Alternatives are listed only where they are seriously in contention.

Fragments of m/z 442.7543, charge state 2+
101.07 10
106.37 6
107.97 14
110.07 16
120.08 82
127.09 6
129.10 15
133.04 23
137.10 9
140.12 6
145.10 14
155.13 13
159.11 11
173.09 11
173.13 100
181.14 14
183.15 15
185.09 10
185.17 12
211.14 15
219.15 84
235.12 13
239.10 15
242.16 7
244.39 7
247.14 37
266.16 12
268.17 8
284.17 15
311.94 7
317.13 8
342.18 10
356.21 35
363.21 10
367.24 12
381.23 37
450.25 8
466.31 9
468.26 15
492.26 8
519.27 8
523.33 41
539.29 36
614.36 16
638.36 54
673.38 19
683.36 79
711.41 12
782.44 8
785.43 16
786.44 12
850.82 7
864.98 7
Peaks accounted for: {"110.07": "imm H", "120.08": "imm F", "129.10": "y1-H2O+", "219.15": "a2+", "247.14": "b2+", "266.16": "y2-H2O+", "284.17": "y2+", "363.21": "y3-H2O+", "381.23": "y3+", "450.25": "y4-H2O+", "468.26": "y4+", "539.29": "y5+", "638.36": "y6+", "785.43": "y7+"}
ID: VFVASPHK (99%)
Monoisotopic mass: 883.4916 Da; Precursor error: +2.8 ppm; Share of listed intensity explained: 41%; Bonds covered: 6 of 7; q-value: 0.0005; Order taken from the database: H7-K8

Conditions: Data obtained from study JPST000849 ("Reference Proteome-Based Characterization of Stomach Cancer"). This one is from Homo sapiens. The sample: strain: MKN-74; material: cells; health: stomach cancer; fraction: fraction 7. The digestion used trypsin. Spectra were acquired by HCD fragmentation; the instrument was Q Exactive.